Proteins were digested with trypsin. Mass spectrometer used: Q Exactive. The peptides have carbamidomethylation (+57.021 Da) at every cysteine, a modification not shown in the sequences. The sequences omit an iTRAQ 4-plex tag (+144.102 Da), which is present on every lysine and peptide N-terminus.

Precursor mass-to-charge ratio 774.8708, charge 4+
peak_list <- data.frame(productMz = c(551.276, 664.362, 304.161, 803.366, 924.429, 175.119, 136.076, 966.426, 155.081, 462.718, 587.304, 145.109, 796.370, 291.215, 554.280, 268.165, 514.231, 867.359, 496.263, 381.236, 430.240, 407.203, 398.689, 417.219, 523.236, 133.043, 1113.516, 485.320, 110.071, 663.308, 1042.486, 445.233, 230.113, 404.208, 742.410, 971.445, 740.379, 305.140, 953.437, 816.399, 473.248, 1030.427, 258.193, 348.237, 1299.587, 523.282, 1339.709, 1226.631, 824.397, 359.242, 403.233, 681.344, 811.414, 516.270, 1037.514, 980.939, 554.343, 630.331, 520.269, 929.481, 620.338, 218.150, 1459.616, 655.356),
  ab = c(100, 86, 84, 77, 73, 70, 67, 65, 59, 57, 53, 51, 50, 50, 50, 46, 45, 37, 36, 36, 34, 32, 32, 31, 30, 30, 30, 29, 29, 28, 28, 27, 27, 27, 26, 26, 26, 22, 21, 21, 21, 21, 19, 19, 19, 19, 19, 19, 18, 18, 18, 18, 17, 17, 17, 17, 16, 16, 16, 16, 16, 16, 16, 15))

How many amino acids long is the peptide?
A total of 28 residues.

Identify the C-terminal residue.
Arginine, i.e. R.

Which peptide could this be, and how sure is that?
1. HVN(deam)GQDQIVPGLYACGEAACASVHGANR	0.98

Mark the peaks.
Imm-H = 110.071; Imm-C(cam) = 133.043; Imm-Y = 136.076; intact tag = 145.109; y1 = 175.119; internal PGL = 268.165; b2 = 381.236; b6++ = 398.689; y4 = 417.219; b7++ = 462.718; b3 = 496.263; y5 = 554.280; b5 = 681.344; y7 = 740.379; b6 = 796.370; y8 = 811.414; b7 = 924.429; y9-H2O = 953.437; y9 = 971.445; y19++ = 980.939; b8 = 1037.514; y10 = 1042.486; y11 = 1113.516; y13 = 1299.587; y14 = 1459.616

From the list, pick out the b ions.
b2, b3, b5, b6, b7 and b8.